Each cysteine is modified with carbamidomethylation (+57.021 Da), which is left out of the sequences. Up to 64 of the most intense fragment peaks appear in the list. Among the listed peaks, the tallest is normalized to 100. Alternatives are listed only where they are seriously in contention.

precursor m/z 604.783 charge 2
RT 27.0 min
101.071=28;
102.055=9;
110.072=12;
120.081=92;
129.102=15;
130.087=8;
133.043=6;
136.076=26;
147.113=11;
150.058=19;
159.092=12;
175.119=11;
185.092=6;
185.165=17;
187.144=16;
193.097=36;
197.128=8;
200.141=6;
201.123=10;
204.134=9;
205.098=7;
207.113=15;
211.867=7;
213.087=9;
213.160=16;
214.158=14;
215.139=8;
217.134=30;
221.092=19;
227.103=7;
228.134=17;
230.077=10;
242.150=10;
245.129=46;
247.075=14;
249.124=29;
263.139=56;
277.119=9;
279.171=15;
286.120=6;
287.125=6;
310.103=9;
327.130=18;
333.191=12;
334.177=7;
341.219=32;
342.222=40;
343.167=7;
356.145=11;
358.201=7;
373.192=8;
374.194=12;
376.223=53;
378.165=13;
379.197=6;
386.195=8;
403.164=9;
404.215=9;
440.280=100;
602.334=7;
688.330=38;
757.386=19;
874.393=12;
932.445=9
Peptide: FEDWNLAEGK
Chance of being right: 0.55
Alternative assignments: none of these - 0.45
Observed mass: 1207.551 Da
Assignments:
101.071=28 "n/a";
102.055=9 "imm(E)";
110.072=12 "n/a";
120.081=92 "imm(F)";
129.102=15 "y1-H2O+";
130.087=8 "y1-NH3+";
133.043=6 "n/a";
136.076=26 "n/a";
147.113=11 "y1+";
150.058=19 "n/a";
159.092=12 "imm(W)";
175.119=11 "n/a";
185.092=6 "n/a";
185.165=17 "n/a";
187.144=16 "n/a";
193.097=36 "n/a";
197.128=8 "n/a";
200.141=6 "n/a";
201.123=10 "n/a";
204.134=9 "y2+";
205.098=7 "n/a";
207.113=15 "n/a";
211.867=7 "n/a";
213.087=9 "n/a";
213.160=16 "n/a";
214.158=14 "n/a";
215.139=8 "n/a";
217.134=30 "n/a";
221.092=19 "n/a";
227.103=7 "n/a";
228.134=17 "n/a";
230.077=10 "n/a";
242.150=10 "n/a";
245.129=46 "n/a";
247.075=14 "n/a";
249.124=29 "a2+";
263.139=56 "n/a";
277.119=9 "b2+";
279.171=15 "n/a";
286.120=6 "n/a";
287.125=6 "n/a";
310.103=9 "n/a";
327.130=18 "n/a";
333.191=12 "n/a";
334.177=7 "n/a";
341.219=32 "n/a";
342.222=40 "n/a";
343.167=7 "n/a";
356.145=11 "n/a";
358.201=7 "n/a";
373.192=8 "n/a";
374.194=12 "n/a";
376.223=53 "n/a";
378.165=13 "n/a";
379.197=6 "n/a";
386.195=8 "n/a";
403.164=9 "n/a";
404.215=9 "y4+";
440.280=100 "n/a";
602.334=7 "n/a";
688.330=38 "n/a";
757.386=19 "n/a";
874.393=12 "n/a";
932.445=9 "y8+"

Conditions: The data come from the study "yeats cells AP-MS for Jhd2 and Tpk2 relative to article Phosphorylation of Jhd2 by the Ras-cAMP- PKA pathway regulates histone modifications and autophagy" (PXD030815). Sample from Saccharomyces cerevisiae. Yeast grown in YPD to OD600 1.0; bead-beater lysis; anti-FLAG or IgG bead pull-down of tagged bait; on-bead reduction, alkylation, trypsin digestion; C18 desalting; nanoLC (PepMap C18, 70 min gradient) on Q Exactive HF, DDA; Proteome Discoverer search with phosphosites. Sample details: material: affinity-purified protein complexes from cell lysate; medium: YPD rich medium; time: grown to OD600 1.0; extract: anti-FLAG or IgG bead affinity purification, on-bead trypsin digest. Protease used: trypsin. Note that the data were acquired on Q Exactive HF with HCD fragmentation.